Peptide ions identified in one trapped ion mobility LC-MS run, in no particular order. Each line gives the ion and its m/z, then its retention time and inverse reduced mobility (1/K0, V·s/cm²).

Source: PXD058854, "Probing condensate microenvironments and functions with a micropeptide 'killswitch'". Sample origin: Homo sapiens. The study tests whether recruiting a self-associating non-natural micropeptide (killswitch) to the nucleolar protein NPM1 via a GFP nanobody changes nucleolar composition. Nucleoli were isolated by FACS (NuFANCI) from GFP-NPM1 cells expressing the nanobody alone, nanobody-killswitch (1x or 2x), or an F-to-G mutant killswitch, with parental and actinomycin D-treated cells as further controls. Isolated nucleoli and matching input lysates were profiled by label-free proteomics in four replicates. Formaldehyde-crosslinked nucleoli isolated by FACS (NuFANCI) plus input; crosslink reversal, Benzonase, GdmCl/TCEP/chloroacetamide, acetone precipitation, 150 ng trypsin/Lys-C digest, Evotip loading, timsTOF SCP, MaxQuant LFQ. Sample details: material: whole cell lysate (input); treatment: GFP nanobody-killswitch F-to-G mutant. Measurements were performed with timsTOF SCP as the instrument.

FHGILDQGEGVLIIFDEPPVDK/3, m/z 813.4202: 57.9 min, 1/K0 0.934
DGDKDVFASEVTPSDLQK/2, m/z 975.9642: 33.0 min, 1/K0 1.148
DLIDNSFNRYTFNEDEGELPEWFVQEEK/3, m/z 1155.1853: 55.7 min, 1/K0 1.083
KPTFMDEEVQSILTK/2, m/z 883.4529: 43.0 min, 1/K0 1.113
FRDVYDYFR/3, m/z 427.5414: 36.2 min, 1/K0 0.717
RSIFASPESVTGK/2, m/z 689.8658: 26.7 min, 1/K0 0.979
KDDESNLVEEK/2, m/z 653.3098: 13.9 min, 1/K0 0.954
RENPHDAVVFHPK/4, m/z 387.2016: 14.9 min, 1/K0 0.705
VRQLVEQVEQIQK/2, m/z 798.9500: 27.6 min, 1/K0 1.060
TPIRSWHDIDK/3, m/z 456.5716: 20.8 min, 1/K0 0.731
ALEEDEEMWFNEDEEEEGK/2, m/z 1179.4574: 39.9 min, 1/K0 1.223
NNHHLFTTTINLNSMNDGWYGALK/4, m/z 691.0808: 46.1 min, 1/K0 0.960
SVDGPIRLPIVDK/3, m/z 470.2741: 39.4 min, 1/K0 0.757
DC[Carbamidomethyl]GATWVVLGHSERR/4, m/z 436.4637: 29.3 min, 1/K0 0.742
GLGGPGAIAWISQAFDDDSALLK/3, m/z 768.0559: 63.1 min, 1/K0 1.015
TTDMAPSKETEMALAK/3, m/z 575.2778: 24.5 min, 1/K0 0.837
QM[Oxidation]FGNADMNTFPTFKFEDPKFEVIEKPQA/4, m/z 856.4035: 48.9 min, 1/K0 1.036
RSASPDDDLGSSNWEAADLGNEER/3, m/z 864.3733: 32.5 min, 1/K0 0.930
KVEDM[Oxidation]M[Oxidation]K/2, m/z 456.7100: 13.4 min, 1/K0 0.784
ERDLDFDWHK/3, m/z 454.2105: 27.2 min, 1/K0 0.739
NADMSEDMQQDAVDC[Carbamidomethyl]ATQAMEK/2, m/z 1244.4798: 37.7 min, 1/K0 1.287
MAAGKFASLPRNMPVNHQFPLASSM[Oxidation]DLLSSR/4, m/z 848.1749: 53.9 min, 1/K0 1.033
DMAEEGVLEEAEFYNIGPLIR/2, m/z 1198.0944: 59.7 min, 1/K0 1.288
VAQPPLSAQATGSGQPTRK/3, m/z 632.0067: 18.1 min, 1/K0 0.933
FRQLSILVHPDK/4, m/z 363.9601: 30.8 min, 1/K0 0.724
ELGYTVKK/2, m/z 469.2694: 14.7 min, 1/K0 0.847
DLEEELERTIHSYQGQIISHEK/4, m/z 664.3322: 50.3 min, 1/K0 0.872
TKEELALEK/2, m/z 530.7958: 16.6 min, 1/K0 0.856
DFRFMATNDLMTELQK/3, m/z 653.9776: 49.7 min, 1/K0 0.871
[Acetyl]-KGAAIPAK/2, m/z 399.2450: 14.6 min, 1/K0 0.786
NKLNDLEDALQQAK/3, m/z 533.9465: 36.3 min, 1/K0 0.848
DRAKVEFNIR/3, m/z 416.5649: 22.1 min, 1/K0 0.779
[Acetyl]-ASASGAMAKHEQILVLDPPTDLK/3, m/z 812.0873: 42.6 min, 1/K0 1.026
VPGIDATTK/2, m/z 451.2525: 18.1 min, 1/K0 0.784
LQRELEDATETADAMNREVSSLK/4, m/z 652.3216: 39.7 min, 1/K0 0.957
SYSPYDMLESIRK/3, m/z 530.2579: 41.8 min, 1/K0 0.805
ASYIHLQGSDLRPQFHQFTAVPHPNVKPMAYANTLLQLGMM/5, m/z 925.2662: 54.6 min, 1/K0 1.123
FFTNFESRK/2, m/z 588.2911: 26.1 min, 1/K0 0.916
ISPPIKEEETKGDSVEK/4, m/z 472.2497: 18.0 min, 1/K0 0.837